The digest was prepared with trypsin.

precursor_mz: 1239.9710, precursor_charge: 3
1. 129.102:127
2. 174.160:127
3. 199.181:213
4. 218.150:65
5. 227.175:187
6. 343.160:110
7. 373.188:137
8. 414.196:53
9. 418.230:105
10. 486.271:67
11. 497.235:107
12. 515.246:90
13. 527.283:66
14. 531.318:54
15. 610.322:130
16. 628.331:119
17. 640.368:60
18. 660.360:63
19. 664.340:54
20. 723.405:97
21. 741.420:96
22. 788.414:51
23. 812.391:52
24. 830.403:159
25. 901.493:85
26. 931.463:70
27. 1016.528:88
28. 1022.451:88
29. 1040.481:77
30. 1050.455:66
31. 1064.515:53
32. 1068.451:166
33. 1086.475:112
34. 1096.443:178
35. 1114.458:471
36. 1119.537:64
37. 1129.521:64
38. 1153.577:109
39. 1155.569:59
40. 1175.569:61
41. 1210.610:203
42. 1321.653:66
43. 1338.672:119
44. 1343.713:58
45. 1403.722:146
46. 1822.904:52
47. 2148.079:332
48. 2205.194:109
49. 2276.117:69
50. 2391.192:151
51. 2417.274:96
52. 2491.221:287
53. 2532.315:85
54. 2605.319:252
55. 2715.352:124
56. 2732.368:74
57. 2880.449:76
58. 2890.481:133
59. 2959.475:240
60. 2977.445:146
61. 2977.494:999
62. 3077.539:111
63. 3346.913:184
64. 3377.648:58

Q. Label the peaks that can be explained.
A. y26 (2977.494); y19 (2148.079); b23-NH3 (2491.221); y23 (2605.319); y26-H2O (2959.475); a2 (199.181); y11 (1210.610); b2 (227.175); y21 (2391.192); internal PFQ (373.188); y1-H2O (129.102); y24-H2O (2715.352); y12 (1338.672); internal LGGD (343.160); y10 (1153.577); y4 (418.230); b8-H2O (723.405); b8 (741.420); y9 (1016.528); y8 (901.493); y25 (2880.449); internal PFQL (486.271); y12-NH3 (1321.653); y2 (218.150); y6 (660.360); b7 (640.368); y5 (531.318); y16 (1822.904); y7 (788.414)

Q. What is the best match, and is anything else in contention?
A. LILGGDATPFQLTNEPLDLEEIQGHDLQEIAEAK
Match probability: 99%